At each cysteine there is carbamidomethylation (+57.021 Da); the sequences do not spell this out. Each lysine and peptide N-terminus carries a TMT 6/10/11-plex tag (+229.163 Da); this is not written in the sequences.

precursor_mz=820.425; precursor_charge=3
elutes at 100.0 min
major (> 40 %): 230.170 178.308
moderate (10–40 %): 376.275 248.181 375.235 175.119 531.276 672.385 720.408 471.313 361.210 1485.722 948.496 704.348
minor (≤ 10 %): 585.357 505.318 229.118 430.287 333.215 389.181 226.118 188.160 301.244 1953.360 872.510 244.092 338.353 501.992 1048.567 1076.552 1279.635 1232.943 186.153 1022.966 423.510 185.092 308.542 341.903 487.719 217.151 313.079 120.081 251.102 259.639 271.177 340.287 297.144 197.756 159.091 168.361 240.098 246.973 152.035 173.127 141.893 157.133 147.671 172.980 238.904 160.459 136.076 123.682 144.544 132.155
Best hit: QLNSFEQLCINYTNEK 99%
Modifications: only the fixed ones; Chemical formula: C102[13C]8H173N25[15N]2O34S; Matched intensity: 34%; Bond coverage: 8 of 15; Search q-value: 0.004; Peptide ends: one end was not made by the enzyme
Ions assigned: 376.275 is y1 | 505.318 is y2 | 720.408 is y4 | 471.313 is b2 | 585.357 is b3 | 672.385 is b4 | 948.496 is b6 | 1076.552 is b7 | 1048.567 is a7 | 120.081 is immonium F | 136.076 is immonium Y | 230.170 is tag ion

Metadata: Taxonomy: Mus musculus. Gnotobiotic mice were colonized with a bacterial consortium, a fungal consortium, both, or kept germ-free to study how gut fungi change the host proteome. Jejunal tissue was analysed with TMT 6-plex labelling, with several samples mixed in each run. The sample: material: jejunal tissue. Peptides were produced with trypsin as the protease. Spectra were acquired by HCD fragmentation; the instrument was Orbitrap Fusion Lumos.